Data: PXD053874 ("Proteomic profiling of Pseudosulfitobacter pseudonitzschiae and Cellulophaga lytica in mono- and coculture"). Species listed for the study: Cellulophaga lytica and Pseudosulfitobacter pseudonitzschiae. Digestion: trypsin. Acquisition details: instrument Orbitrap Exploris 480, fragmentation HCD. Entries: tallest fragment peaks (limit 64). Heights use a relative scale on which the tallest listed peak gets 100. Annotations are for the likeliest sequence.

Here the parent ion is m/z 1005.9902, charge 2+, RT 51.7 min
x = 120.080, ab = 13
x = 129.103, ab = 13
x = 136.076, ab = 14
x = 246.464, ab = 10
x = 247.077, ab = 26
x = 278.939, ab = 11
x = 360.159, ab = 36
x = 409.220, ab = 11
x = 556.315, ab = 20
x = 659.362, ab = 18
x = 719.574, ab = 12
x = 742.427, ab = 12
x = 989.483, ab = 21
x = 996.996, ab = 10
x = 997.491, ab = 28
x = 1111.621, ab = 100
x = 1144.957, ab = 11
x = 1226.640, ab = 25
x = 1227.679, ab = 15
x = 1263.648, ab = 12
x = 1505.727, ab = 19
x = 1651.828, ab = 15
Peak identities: F immonium (120.080); Y immonium (136.076); b2 (247.077); b3 (360.159); y3 (409.220); y9++ (556.315); y5 (659.362); precursor-H2O++ (996.996); precursor-NH3++ (997.491); y9 (1111.621); y10 (1226.640); y13 (1651.828)
Candidate: MDIFDYDPEILHIFSR
Assignment confidence: highly likely, 90%
Alternatives: none in contention
Formula: C93H135N21O27S | Mass error: +5.0 ppm | Bond coverage: 6 of 15 | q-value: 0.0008 | Protein: Nicotinamide mononucleotide adenylyltransferase (Celly_2735, F0RAI9) | Protein positions: 428-443